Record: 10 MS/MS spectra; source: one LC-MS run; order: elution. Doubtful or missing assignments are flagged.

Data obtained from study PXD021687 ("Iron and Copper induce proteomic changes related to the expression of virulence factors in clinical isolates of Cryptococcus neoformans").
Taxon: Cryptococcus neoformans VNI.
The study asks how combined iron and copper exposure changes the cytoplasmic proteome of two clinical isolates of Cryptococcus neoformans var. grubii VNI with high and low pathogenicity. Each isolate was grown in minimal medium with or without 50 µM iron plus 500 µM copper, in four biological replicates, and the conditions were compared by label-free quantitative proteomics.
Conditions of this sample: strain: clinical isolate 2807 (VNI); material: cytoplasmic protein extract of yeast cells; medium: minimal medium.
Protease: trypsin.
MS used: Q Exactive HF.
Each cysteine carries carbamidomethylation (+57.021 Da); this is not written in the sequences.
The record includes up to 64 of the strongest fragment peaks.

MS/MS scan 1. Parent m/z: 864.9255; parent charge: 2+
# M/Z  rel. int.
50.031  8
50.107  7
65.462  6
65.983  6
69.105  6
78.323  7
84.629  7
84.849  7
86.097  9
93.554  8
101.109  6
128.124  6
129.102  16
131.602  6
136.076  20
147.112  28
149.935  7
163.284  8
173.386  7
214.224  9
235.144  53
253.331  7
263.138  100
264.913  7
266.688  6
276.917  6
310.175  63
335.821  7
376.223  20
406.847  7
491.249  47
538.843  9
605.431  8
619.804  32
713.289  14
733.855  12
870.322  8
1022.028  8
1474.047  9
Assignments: 147.112 is y(1)+; 310.175 is y(2)+; 619.804 is y(10)++; 733.855 is y(12)++; 263.138 is b(2)+; 376.223 is b(3)+; 491.249 is b(4)+; 129.102 is y(1)-H2O+; 235.144 is a(2)+; 86.097 is Imm-L/I; 136.076 is Imm-Y
Best hit: VYLDSKDQNNLEYK, probability 0.90
Modifications: none
Species: Cryptococcus neoformans
Observed mass: 1727.836 Da
Residues whose order the peaks leave open: V1-Y2, S5-E12

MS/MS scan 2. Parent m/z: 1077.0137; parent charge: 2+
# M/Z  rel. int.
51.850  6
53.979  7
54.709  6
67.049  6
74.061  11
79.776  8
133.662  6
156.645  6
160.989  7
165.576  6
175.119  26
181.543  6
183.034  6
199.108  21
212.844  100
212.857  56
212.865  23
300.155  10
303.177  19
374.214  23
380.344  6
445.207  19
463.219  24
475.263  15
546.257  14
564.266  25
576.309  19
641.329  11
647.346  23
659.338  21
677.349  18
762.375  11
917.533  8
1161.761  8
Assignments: 175.119 is y(1)+; 303.177 is y(2)+; 374.214 is y(3)+; 475.263 is y(4)+; 576.309 is y(5)+; 647.346 is y(6)+; 762.375 is y(7)+; 199.108 is b(2)+; 300.155 is b(3)+; 463.219 is b(4)+; 564.266 is b(5)+; 677.349 is b(6)+; 445.207 is b(4)-H2O+; 546.257 is b(5)-H2O+; 659.338 is b(6)-H2O+; 74.061 is a(1)+
Best hit: TPTYTLSEGCPIADATTAQR, probability 0.99
Modifications: only the fixed ones
Species: Cryptococcus neoformans
Observed mass: 2152.013 Da
Residues whose order the peaks leave open: T1-P2, S7-A13

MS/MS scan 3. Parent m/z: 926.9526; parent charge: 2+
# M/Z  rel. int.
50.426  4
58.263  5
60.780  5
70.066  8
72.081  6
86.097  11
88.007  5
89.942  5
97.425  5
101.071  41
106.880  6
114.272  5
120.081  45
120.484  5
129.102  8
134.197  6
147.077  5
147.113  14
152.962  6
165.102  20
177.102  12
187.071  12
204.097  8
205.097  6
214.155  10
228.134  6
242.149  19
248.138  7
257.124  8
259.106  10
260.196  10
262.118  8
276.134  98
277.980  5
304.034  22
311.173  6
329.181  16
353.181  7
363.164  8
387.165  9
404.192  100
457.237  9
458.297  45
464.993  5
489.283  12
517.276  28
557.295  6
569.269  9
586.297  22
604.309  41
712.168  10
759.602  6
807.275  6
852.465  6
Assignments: 147.113 is y(1)+; 260.196 is y(2)+; 458.297 is y(4)+; 276.134 is b(2)+; 404.192 is b(3)+; 517.276 is b(4)+; 604.309 is b(5)+; 129.102 is y(1)-H2O+; 259.106 is b(2)-NH3+; 387.165 is b(3)-NH3+; 586.297 is b(5)-H2O+; 248.138 is a(2)+; 489.283 is a(4)+; 214.155 is QL-CO internal; 242.149 is QL internal; 257.124 is QQ internal; 311.173 is QLS-H2O internal; 329.181 is QLS internal; 457.237 is QQLS internal; 70.066 is Imm-P; 86.097 is Imm-L/I; 101.071 is Imm-Q; 120.081 is Imm-F
Best hit: FQQLSPSDSEFEPTIK, probability 0.90
Modifications: none
Species: Cryptococcus neoformans
Observed mass: 1851.891 Da
Residues whose order the peaks leave open: F1-Q2, P6-E12, P13-T14

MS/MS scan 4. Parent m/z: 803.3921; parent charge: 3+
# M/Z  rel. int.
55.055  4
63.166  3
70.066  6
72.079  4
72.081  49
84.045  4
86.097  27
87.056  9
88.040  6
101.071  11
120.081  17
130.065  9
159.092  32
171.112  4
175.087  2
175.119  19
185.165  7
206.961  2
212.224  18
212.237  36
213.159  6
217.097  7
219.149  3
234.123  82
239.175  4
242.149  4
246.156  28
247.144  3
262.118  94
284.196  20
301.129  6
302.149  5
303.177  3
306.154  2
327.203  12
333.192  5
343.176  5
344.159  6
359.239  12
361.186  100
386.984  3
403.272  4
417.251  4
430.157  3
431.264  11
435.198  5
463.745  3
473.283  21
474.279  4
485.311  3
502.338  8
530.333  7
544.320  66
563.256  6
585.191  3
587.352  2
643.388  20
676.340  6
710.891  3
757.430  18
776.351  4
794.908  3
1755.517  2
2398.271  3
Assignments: 175.119 is y(1)+; 246.156 is y(2)+; 359.239 is y(3)+; 473.283 is y(4)+; 544.320 is y(5)+; 643.388 is y(6)+; 757.430 is y(7)+; 262.118 is b(2)+; 361.186 is b(3)+; 463.745 is y(8)-NH3++; 343.176 is b(3)-H2O+; 344.159 is b(3)-NH3+; 87.056 is a(1)+; 234.123 is a(2)+; 333.192 is a(3)+; 171.112 is VA internal; 219.149 is FV-CO internal; 242.149 is QI internal; 247.144 is FV internal; 301.129 is WN internal; 306.154 is PAH internal; 430.157 is QADD internal; 435.198 is PAHE internal; 563.256 is PAHEQ internal; 676.340 is PAHEQI internal; 70.066 is Imm-P; 72.081 is Imm-V; 84.045 is Imm-E-H2O; 86.097 is Imm-L/I; 88.040 is Imm-D; 101.071 is Imm-Q; 120.081 is Imm-F; 159.092 is Imm-W
Best hit: NFVPAHEQIQADDWNVANIAR, probability 0.90
Modifications: none
Species: Cryptococcus neoformans
Observed mass: 2407.154 Da
Residues whose order the peaks leave open: N1-F2, P4-W14

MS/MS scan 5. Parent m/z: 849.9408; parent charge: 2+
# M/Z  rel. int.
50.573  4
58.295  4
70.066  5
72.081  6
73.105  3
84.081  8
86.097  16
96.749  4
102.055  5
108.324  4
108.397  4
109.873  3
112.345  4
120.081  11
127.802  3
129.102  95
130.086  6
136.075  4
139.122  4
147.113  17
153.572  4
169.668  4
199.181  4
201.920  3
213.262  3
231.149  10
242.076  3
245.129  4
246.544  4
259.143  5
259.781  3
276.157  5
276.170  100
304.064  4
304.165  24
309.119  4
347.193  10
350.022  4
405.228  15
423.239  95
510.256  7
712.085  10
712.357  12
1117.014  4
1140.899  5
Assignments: 147.113 is y(1)+; 276.157 is y(2)+; 347.193 is y(3)+; 510.256 is y(4)+; 276.170 is b(2)+; 423.239 is b(3)+; 129.102 is y(1)-H2O+; 130.086 is y(1)-NH3+; 259.143 is b(2)-NH3+; 405.228 is b(3)-H2O+; 245.129 is FP internal; 70.066 is Imm-P; 84.081 is Imm-K-NH3; 86.097 is Imm-L/I; 102.055 is Imm-E; 120.081 is Imm-F; 136.075 is Imm-Y
Best hit: FKFPENALELYAEK, probability 0.90
Modifications: none
Species: Cryptococcus neoformans
Observed mass: 1697.867 Da
Residues whose order the peaks leave open: F1-K2, P4-L10

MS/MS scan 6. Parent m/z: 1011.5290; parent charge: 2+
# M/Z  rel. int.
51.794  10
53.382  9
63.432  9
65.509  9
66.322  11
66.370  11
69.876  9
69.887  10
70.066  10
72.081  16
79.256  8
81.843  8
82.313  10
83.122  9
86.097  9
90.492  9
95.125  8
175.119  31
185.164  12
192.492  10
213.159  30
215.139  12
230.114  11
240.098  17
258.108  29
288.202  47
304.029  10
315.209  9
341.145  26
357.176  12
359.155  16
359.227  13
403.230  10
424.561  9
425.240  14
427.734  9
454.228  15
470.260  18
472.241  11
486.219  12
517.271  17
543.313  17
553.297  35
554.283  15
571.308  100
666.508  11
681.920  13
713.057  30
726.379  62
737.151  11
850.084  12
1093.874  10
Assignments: 175.119 is y(1)+; 288.202 is y(2)+; 403.230 is y(3)+; 517.271 is y(4)+; 726.379 is y(13)++; 213.159 is b(2)+; 470.260 is b(4)+; 571.308 is b(5)+; 553.297 is b(5)-H2O+; 554.283 is b(5)-NH3+; 185.164 is a(2)+; 543.313 is a(5)+; 230.114 is QT internal; 240.098 is EQ-H2O internal; 258.108 is EQ internal; 341.145 is EQT-H2O internal; 357.176 is VEQ internal; 359.155 is EQT internal; 70.066 is Imm-P; 72.081 is Imm-V; 86.097 is Imm-L/I
Best hit: LVEQTPPGEINDVINDIR, probability 0.90
Modifications: none
Species: Cryptococcus neoformans
Observed mass: 2021.043 Da
Residues whose order the peaks leave open: L1-V2, E3-Q4, P6-I14

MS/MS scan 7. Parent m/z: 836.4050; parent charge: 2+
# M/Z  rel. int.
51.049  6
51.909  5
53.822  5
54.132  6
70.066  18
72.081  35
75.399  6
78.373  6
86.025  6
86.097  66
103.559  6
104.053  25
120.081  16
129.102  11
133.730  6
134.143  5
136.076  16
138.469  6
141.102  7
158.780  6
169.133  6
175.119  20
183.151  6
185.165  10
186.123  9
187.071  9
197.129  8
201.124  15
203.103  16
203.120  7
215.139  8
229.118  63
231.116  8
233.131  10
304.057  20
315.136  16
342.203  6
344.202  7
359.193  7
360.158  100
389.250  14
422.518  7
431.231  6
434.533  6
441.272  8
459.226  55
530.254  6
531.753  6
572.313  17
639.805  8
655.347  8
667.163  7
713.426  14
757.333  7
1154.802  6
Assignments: 175.119 is y(1)+; 389.250 is y(3)+; 229.118 is b(2)+; 360.158 is b(3)+; 459.226 is b(4)+; 572.313 is b(5)+; 655.347 is b(6)-H2O+; 201.124 is a(2)+; 431.231 is a(4)+; 197.129 is LT-H2O internal; 203.103 is TT internal; 203.120 is MV-CO internal; 215.139 is LT internal; 231.116 is MV internal; 344.202 is LMV internal; 72.081 is Imm-V; 86.097 is Imm-L/I; 104.053 is Imm-M; 120.081 is Imm-F
Best hit: DLMVLTTSCFDTIR, probability 0.90
Modifications: only the fixed ones
Species: Cryptococcus neoformans
Observed mass: 1670.795 Da
Residues whose order the peaks leave open: D1-L2, T6-D11, T12-I13

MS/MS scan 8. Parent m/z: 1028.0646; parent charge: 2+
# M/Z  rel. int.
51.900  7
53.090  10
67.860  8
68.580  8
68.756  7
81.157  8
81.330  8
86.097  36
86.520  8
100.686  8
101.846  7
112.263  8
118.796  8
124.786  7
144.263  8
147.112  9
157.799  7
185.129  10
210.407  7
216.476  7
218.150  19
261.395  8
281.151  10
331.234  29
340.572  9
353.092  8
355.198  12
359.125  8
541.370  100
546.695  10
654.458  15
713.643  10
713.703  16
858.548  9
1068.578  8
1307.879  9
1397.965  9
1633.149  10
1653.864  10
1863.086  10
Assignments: 147.112 is y(1)+; 218.150 is y(2)+; 331.234 is y(3)+; 541.370 is y(5)+; 654.458 is y(6)+; 858.548 is y(8)+; 185.129 is b(2)+; 355.198 is b(4)-H2O+; 86.097 is Imm-L/I
Best hit: IASTEGFGSLYAGFIPILAK, probability 0.90
Modifications: none
Species: Cryptococcus neoformans
Observed mass: 2054.115 Da
Residues whose order the peaks leave open: I1-A2, S3-A12, G13-F14, P16-I17

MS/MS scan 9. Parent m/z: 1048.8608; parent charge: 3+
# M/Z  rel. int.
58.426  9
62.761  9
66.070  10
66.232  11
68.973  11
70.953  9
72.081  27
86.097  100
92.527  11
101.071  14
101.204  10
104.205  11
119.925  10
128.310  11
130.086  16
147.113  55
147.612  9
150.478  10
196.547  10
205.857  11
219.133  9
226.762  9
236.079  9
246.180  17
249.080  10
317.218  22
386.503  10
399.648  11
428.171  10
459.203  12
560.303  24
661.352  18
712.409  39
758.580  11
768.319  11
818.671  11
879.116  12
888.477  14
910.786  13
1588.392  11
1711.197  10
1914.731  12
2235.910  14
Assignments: 147.113 is y(1)+; 246.180 is y(2)+; 317.218 is y(3)+; 560.303 is y(5)+; 661.352 is y(6)+; 888.477 is y(9)+; 130.086 is y(1)-NH3+; 72.081 is Imm-V; 86.097 is Imm-L/I
Best hit: GDGSDEVVLLVNDLGAISELEMGGLTNEAVK, probability 0.60
Observed mass: 3143.561 Da

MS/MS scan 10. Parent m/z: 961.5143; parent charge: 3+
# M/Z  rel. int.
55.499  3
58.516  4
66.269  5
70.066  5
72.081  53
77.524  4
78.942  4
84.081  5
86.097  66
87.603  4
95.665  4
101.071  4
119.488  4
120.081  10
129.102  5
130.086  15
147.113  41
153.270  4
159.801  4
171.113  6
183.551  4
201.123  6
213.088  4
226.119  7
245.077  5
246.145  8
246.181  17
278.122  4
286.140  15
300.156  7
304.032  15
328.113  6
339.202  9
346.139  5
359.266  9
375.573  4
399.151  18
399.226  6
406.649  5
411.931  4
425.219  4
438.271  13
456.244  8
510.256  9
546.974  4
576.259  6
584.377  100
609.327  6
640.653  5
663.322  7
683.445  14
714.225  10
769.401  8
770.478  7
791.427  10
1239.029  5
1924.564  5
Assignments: 147.113 is y(1)+; 246.181 is y(2)+; 359.266 is y(3)+; 584.377 is y(5)+; 683.445 is y(6)+; 770.478 is y(7)+; 213.088 is b(2)+; 328.113 is b(3)+; 399.151 is b(4)+; 129.102 is y(1)-H2O+; 130.086 is y(1)-NH3+; 171.113 is VA internal; 226.119 is PQ internal; 286.140 is VAD internal; 300.156 is ADL internal; 339.202 is PQL internal; 399.226 is LVAD internal; 438.271 is VPQL internal; 70.066 is Imm-P; 72.081 is Imm-V; 84.081 is Imm-K-NH3; 86.097 is Imm-L/I; 101.071 is Imm-Q; 120.081 is Imm-F
Best hit: DPDAPIFQVADVGLVADLFESVPQLVK, probability 0.90
Modifications: none
Species: Cryptococcus neoformans
Observed mass: 2881.521 Da
Residues whose order the peaks leave open: D1-P2, P5-E20, P23-Q24